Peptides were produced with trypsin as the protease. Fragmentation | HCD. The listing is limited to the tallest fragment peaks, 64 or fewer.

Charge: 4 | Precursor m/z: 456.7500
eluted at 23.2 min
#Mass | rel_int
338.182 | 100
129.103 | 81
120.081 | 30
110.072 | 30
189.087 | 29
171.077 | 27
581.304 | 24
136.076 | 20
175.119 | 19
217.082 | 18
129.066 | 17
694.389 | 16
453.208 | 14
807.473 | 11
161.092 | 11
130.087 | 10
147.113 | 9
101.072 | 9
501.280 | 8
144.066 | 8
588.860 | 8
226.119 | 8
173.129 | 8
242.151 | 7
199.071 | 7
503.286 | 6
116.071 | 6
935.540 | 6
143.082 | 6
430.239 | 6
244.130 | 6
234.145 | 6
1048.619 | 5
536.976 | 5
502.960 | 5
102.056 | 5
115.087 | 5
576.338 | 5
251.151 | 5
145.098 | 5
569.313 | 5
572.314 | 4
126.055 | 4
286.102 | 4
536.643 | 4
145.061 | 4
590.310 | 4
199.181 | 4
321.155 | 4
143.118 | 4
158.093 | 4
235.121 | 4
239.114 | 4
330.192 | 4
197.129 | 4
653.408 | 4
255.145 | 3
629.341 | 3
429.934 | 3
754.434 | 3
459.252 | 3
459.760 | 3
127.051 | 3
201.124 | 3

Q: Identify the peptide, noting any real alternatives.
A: TDTSDKKLQLIKDYR
How sure: firm

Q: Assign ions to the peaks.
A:
ion	m/z
y1	175.119
y2	338.182
y3	453.208
y4	581.304
y5	694.389
y6	807.473
y7	935.540
y8	1048.619
y9^2	588.860
y12^3	502.960
y13^3	536.643
b2	217.082
y1-NH3	158.093
y2-NH3	321.155
y7-NH3^2	459.760
b2-H2O	199.071
a2	189.087
internal-LQ	242.151
internal-DK	244.130
immonium Q	101.072
immonium Y	136.076
y13^3 13C	536.976